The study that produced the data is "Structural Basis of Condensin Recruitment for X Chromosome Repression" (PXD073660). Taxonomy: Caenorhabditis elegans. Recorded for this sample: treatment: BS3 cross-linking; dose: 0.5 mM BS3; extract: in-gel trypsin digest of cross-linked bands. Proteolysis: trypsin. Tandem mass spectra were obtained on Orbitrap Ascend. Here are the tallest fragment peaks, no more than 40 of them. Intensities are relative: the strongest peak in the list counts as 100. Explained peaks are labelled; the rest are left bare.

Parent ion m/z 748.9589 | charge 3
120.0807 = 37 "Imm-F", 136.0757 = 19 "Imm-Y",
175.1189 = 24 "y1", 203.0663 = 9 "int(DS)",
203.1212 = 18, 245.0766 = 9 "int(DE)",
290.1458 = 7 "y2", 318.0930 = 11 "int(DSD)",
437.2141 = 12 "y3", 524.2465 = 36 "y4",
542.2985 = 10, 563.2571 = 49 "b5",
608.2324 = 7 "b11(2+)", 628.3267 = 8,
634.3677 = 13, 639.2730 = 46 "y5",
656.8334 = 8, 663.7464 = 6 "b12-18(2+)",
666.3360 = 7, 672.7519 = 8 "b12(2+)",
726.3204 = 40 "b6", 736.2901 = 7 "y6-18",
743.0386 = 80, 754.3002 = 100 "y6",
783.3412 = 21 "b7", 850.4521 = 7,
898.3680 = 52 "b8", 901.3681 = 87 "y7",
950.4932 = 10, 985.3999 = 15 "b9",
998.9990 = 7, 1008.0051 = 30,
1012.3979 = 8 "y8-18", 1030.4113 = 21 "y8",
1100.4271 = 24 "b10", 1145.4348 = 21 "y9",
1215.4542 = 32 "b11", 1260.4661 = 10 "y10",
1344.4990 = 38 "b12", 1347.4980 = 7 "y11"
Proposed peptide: RYGGEYGDSDDEFDDSFDR - 99%
Modifications: none
Precursor mass error: +1.5 ppm
Explained intensity: 79%
Taxon: Caenorhabditis elegans
Neutral mass: 2243.855 Da
Order taken from the database: R1-E5